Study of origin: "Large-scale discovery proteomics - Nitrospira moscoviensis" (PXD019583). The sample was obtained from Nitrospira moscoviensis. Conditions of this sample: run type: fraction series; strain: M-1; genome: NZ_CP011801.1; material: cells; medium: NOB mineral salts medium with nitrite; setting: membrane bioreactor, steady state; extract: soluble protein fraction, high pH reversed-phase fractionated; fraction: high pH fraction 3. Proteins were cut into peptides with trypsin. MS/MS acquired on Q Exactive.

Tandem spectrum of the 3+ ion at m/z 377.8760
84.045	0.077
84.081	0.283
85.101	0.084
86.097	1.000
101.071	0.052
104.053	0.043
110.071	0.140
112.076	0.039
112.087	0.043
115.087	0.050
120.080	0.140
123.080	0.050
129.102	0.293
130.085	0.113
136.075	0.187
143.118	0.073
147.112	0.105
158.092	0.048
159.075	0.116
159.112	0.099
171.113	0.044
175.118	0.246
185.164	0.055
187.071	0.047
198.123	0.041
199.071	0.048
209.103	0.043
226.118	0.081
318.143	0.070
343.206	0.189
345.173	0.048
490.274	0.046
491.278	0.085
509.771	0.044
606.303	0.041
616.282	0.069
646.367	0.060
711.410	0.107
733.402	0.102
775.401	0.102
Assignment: IGSVEVRPM[Oxidation]K
Confidence in the match: 0.99
Chemical formula: C48H86N14O15S
Monoisotopic mass: 1130.6118 Da
Precursor error: -4.9 ppm
Intensity explained: 52%
Protein: YCII-related domain-containing protein (NITMOv2_0457, A0A0K2G7F8)
Neutral mass: 1130.606 Da
Order taken from the database: S3-V4, V6-M9
Annotated peaks: 84.045: immonium E-H2O, 84.081: immonium K-NH3, 86.097: immonium L/I, 104.053: immonium M, 112.087: immonium R-NH3, 129.102: y1-H2O, 130.085: y1-NH3, 143.118: a2, 147.112: y1, 171.113: b2, 509.771: y9++, 646.367: y5, 711.410: y6-CH4SO, 775.401: y6